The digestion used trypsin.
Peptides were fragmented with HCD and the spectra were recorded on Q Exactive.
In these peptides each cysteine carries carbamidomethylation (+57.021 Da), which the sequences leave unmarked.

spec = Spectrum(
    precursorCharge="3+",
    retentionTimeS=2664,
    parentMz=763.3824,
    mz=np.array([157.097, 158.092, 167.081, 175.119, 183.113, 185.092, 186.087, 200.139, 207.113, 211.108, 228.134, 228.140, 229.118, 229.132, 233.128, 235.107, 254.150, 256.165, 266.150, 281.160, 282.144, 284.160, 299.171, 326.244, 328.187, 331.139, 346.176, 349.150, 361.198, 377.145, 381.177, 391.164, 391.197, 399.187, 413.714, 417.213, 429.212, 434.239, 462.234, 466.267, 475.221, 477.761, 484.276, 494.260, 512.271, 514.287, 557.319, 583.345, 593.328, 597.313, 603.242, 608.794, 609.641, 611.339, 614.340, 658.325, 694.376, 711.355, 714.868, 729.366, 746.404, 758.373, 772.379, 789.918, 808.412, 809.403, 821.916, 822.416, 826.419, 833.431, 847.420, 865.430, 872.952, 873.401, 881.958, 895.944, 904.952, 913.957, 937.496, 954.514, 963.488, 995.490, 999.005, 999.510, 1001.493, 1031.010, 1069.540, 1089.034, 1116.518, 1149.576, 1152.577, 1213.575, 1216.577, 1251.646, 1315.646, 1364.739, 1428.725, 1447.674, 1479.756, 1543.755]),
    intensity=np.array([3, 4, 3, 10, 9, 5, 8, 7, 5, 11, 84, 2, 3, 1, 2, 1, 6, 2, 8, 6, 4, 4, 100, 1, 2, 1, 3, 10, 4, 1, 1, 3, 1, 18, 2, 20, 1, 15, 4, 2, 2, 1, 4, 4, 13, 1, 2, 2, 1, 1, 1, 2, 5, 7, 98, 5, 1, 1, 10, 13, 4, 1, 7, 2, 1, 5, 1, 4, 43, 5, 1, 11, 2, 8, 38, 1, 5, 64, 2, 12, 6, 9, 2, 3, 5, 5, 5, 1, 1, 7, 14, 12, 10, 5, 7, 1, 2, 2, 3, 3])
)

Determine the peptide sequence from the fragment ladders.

Since the precursor at m/z 763.3824 has charge 3+, its neutral mass is 2287.125 Da.

y ladder, starting at 19.018 for water plus a proton, read from the C-terminus:
y1 175.119: +156.101 = R
y2 361.198: +186.079 = W
y4 557.319: +196.121 = maybe P + V; order not shown
y5 614.340: +57.021 = G
y6 729.366: +115.026 = a gap consistent with D
y7 826.419: +97.053 = P
y8 954.514: +128.095 = K
y9 1069.540: +115.026 = D
y10 1216.577: +147.037 = M(+15.99)
y11 1315.646: +99.069 = V
y12 1428.725: +113.079 = L/I
y13 1543.755: +115.030 = D
Going from the last y ion to the whole peptide (MH+): 744.38 = unidentified residues

The b ladder begins at 1.007 (a proton) and is read from the N-terminus:
b2 228.134: +227.127 = maybe A + R, or L/I + N, or Q + V; order not shown
b3 299.171: +71.037 = A
b4 462.234: +163.063 = Y

Across the two ladders, b 462.234 to the complement of y 1543.755: 283.15 = maybe P + W; order not shown

These singly charged ions give only part of the sequence: <gap 227.127>AY<gap 283.15>DLVM(+15.99)DKP<gap 115.026>G<gap 196.121>WR. L = Leu or Ile.

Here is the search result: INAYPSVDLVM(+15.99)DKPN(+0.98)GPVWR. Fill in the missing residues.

IN weighs 227.127, for the gap of 227.127.
PSV weighs 283.153, for the gap of 283.15.
N(+0.98) weighs 115.027, for the gap of 115.026.
PV weighs 196.121, for the gap of 196.121.
Whole peptide: calculated 2287.131 Da, measured 2287.125.

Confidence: near certain, 99%
Ion assignments: 157.097 [internal-PS-CO] | 158.092 [y1-NH3] | 167.081 [internal-PS-H2O] | 175.119 [y1] | 185.092 [internal-PS] | 186.087 [internal-NA] | 200.139 [a2] | 207.113 [internal-AY-CO] | 211.108 [b2-NH3] | 228.134 [b2] | 229.118 [internal-DL] | 235.107 [internal-AY] | 254.150 [internal-GPV] | 266.150 [internal-PSV-H2O] | 281.160 [b3-H2O] | 282.144 [b3-NH3] | 284.160 [internal-PSV] | 299.171 [b3] | 328.187 [internal-VDL] | 349.150 [internal-NAY] | 361.198 [y2] | 391.164 [internal-M(+15.99)DK] | 399.187 [internal-PSVD] | 413.714 [y7²⁺] | 434.239 [a4] | 462.234 [b4] | 475.221 [internal-DLVM(+15.99)] | 477.761 [y8²⁺] | 512.271 [internal-PSVDL] | 557.319 [y4] | 597.313 [y5-NH3] | 608.794 [y10²⁺] | 611.339 [internal-PSVDLV] | 614.340 [y5] | 658.325 [y11²⁺] | 714.868 [y12²⁺] | 729.366 [y6] | 772.379 [y13²⁺] | 789.918 [y14-CH4SO²⁺] | 821.916 [y14²⁺] | 826.419 [y7] | 833.431 [y15-CH4SO²⁺] | 865.430 [y15²⁺] | 881.958 [y16-CH4SO²⁺] | 904.952 [y16-H2O²⁺] | 913.957 [y16²⁺] | 937.496 [y8-NH3] | 954.514 [y8] | 963.488 [y17-CH4SO²⁺] | 995.490 [y17²⁺] | 999.005 [y18-CH4SO²⁺] | 999.510 [y18-CH4SO²⁺ iso1] | 1031.010 [y18²⁺] | 1069.540 [y9] | 1152.577 [y10-CH4SO] | 1216.577 [y10] | 1251.646 [y11-CH4SO] | 1315.646 [y11] | 1364.739 [y12-CH4SO] | 1428.725 [y12] | 1479.756 [y13-CH4SO] | 1543.755 [y13]